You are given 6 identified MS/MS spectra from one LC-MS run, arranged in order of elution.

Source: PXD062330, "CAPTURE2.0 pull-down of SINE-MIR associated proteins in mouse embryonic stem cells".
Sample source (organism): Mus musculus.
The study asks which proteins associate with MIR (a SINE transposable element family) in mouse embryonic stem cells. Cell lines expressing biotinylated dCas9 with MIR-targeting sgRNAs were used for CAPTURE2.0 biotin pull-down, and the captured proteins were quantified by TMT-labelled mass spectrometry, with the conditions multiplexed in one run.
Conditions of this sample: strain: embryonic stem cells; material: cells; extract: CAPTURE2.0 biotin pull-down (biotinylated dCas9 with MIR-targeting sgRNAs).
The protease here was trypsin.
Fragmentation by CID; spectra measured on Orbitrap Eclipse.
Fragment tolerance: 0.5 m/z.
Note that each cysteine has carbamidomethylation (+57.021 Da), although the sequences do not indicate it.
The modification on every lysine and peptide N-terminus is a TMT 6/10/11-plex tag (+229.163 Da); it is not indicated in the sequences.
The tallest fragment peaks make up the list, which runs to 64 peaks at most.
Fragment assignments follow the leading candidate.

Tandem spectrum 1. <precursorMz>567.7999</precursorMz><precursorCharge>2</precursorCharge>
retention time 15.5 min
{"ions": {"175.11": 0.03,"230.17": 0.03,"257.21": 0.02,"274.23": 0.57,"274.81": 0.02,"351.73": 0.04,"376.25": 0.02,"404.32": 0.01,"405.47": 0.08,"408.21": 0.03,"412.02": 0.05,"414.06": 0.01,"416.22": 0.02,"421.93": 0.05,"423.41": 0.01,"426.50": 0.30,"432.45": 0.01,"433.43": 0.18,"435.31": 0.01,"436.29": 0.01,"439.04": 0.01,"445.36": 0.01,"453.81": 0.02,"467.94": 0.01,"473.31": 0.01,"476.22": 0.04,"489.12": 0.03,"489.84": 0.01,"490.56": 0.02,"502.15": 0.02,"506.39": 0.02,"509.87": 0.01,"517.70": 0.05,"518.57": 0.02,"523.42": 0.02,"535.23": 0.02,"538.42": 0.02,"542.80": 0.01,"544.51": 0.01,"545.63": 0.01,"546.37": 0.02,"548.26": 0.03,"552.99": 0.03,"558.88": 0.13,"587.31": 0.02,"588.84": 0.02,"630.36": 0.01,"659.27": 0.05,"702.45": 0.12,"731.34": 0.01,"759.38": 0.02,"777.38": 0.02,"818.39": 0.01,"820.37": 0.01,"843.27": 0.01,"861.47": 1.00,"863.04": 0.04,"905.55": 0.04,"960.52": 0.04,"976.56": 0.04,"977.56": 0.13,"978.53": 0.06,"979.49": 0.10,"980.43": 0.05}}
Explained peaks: 861.47 b7, 274.23 y2, 558.88 p-H2O^2+, 659.27 b5, 476.22 y4, 960.52 b8, 175.11 y1, 587.31 y5-H2O, 257.21 y2-NH3
Top hit: GVSGESDVR
Probability correct: 0.90
Also possible: none in contention
Modifications: only the fixed ones | Calculated mass: 1133.5880 Da | Neutral mass: 1133.585 Da

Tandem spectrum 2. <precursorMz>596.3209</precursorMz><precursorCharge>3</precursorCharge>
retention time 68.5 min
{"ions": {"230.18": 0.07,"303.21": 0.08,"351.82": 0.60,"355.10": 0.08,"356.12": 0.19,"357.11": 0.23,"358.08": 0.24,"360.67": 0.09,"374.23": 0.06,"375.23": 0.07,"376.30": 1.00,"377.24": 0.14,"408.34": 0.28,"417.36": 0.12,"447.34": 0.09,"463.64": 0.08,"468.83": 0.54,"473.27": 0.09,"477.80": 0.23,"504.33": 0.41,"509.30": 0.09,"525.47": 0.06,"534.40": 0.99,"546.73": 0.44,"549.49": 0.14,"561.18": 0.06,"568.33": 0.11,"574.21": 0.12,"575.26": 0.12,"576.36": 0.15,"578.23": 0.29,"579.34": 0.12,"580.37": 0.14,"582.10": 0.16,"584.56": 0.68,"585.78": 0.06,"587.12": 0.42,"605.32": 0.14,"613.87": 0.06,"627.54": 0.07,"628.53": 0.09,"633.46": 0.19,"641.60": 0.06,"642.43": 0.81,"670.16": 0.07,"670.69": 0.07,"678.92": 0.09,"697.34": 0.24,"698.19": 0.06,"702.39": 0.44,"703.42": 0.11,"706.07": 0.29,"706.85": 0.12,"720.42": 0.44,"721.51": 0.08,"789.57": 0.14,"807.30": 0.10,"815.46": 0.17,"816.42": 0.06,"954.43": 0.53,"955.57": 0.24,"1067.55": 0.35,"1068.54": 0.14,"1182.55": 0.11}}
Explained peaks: 376.30 y1, 534.40 b7^2+ or y7^2+, 642.43 b9^2+, 468.83 b6-H2O^2+, 954.43 b6, 702.39 b4-H2O or y4-H2O, 720.42 y4, 504.33 y2, 1067.55 y7 or b7, 408.34 y5-H2O^2+, 697.34 b10-H2O^2+, 955.57 b6 iso1, 477.80 b6^2+, 633.46 b9-H2O^2+, 815.46 y5-H2O, 605.32 y3, 377.24 y1 iso1, 417.36 y5^2+, 1182.55 b8, 807.30 b5, 360.67 y4^2+ or b4^2+, 721.51 y4 iso1, 303.21 y3^2+, 816.42 y5-H2O iso1
Top hit: VMMESFIDTQK
Probability correct: 0.99
Also possible: none in contention
Modifications: only the fixed ones | Calculated mass: 1785.9411 Da | Neutral mass: 1785.941 Da

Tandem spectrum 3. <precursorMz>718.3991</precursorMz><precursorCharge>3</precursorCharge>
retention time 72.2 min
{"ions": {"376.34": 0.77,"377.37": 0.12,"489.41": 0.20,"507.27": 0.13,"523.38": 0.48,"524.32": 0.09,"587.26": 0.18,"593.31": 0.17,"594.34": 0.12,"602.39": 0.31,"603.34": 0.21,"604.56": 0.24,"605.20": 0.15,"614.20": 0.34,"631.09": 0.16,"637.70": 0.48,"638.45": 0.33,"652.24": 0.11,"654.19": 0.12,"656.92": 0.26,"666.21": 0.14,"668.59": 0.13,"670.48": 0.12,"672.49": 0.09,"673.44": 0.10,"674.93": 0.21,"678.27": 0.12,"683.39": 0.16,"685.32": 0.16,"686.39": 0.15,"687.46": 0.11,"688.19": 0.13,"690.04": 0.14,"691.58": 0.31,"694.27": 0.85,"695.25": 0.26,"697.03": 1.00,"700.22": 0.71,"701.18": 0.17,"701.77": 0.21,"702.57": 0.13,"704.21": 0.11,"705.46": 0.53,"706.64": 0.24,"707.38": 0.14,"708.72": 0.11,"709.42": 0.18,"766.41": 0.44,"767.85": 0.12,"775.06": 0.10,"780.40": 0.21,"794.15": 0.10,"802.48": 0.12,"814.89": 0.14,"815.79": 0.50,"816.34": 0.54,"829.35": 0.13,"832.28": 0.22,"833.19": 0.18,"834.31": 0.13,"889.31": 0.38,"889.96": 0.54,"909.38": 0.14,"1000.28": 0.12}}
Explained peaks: 694.27 b12^2+, 376.34 y1, 816.34 b15^2+, 889.96 b16^2+, 637.70 b11^2+, 523.38 y2, 766.41 y5, 602.39 b10^2+, 780.40 b14^2+, 709.42 y4, 377.37 y1 iso1, 524.32 y2 iso1
Top hit: SQLSLAGSTEALGDAFK
Probability correct: 0.90
Also possible: none in contention
Modifications: only the fixed ones | Calculated mass: 2152.1781 Da | Neutral mass: 2152.175 Da

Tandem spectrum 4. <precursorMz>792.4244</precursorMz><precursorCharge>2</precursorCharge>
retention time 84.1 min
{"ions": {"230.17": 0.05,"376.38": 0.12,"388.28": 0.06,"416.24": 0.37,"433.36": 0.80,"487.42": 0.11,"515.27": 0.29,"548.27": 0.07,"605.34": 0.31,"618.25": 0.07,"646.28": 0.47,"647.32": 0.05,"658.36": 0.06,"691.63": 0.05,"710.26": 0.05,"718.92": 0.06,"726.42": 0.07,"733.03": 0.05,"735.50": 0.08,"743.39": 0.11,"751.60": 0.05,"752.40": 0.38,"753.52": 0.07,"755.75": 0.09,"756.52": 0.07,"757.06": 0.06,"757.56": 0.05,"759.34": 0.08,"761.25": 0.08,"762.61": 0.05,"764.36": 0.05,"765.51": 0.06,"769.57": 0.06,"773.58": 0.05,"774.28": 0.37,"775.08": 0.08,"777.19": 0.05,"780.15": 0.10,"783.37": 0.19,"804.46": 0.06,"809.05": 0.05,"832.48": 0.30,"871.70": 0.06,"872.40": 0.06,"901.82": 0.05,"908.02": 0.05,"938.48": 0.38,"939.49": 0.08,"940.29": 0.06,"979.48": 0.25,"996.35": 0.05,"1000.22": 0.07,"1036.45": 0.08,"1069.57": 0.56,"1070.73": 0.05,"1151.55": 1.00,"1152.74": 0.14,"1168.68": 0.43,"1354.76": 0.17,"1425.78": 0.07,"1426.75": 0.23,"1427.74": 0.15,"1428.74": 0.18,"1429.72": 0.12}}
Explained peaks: 1151.55 b7, 433.36 y2, 1069.57 y7, 646.28 b3, 1168.68 y8, 752.40 y5, 938.48 y6, 416.24 b1, 605.34 y4, 832.48 b4, 515.27 b2, 979.48 b5, 783.37 p-H2O^2+, 1152.74 b7 iso1, 376.38 y1, 487.42 a2, 939.49 y6 iso1, 1036.45 b6, 548.27 y3, 753.52 y5 iso1, 618.25 a3, 804.46 a4, 388.28 a1, 1070.73 y7 iso1, 647.32 b3 iso1
Top hit: WVMWFGDGK
Probability correct: 0.99
Also possible: none in contention
Modifications: only the fixed ones | Calculated mass: 1582.8372 Da | Neutral mass: 1582.834 Da

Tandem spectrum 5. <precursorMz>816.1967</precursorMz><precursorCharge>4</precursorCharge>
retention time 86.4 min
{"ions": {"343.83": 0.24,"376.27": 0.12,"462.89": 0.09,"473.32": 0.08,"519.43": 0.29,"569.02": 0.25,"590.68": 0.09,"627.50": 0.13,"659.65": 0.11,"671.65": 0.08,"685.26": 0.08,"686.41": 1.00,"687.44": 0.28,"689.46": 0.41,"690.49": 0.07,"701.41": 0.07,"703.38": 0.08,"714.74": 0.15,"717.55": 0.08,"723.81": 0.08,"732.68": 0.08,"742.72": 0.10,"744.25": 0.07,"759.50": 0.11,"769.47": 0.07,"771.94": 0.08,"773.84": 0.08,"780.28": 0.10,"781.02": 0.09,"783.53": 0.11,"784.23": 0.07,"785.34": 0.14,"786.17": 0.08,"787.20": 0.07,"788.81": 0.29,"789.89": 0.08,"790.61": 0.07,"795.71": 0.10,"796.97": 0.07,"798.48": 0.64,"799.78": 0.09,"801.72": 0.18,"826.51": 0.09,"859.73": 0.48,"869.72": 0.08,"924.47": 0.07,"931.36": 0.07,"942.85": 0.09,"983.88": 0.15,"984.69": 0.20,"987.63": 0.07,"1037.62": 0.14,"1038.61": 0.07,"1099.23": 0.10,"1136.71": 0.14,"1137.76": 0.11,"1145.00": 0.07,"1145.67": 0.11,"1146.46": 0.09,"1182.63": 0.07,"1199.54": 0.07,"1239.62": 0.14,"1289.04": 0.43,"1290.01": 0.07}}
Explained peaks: 686.41 y4, 1289.04 b20^2+, 689.46 b10^2+, 519.43 b7^2+, 687.44 y4 iso1, 569.02 b8^2+, 343.83 y4^2+, 983.88 b14^2+, 1239.62 b19^2+, 1037.62 b7, 1136.71 b8, 376.27 y1, 1137.76 b8 iso1, 462.89 b6^2+, 942.85 y14^2+, 1038.61 b7 iso1, 924.47 b6, 1182.63 b18^2+, 769.47 b11^2+
Top hit: QLENPLIVQLCDQWDNPALVPNVK
Probability correct: 0.90
Also possible: none in contention
Modifications: only the fixed ones | Calculated mass: 3260.7633 Da | Neutral mass: 3260.758 Da

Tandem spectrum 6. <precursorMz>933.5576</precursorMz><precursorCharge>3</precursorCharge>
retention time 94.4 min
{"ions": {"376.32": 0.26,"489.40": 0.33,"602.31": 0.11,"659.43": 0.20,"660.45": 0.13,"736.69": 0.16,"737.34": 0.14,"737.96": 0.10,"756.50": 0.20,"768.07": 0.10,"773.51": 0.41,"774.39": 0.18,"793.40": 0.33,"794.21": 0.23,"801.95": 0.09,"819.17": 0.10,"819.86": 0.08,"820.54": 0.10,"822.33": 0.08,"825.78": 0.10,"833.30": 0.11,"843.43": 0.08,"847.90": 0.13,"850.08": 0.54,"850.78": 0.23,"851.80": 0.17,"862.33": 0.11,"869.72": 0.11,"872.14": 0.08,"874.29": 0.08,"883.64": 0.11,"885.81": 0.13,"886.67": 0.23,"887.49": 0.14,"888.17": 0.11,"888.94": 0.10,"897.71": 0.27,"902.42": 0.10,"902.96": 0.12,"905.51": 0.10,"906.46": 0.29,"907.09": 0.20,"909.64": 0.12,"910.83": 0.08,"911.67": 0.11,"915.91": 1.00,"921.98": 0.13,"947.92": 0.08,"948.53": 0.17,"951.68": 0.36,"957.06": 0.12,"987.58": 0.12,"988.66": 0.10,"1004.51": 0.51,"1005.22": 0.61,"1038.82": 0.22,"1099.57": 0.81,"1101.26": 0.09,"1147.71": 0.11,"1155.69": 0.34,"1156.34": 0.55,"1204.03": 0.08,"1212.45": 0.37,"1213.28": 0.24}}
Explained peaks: 1099.57 b19^2+, 850.08 b14^2+, 773.51 y5, 1212.45 b21^2+, 1155.69 b20^2+, 489.40 y2, 793.40 b13^2+, 906.46 b15^2+ or y14^2+, 376.32 y1, 886.67 y6, 756.50 y5-NH3, 659.43 y4, 774.39 y5 iso1, 887.49 y6 iso1, 957.06 b16^2+, 987.58 y7, 947.92 b16-H2O^2+
Top hit: ITSGLSEANIQELLLTLNGIIK
Probability correct: 0.90
Also possible: none in contention
Modifications: only the fixed ones | Calculated mass: 2797.6570 Da | Neutral mass: 2797.651 Da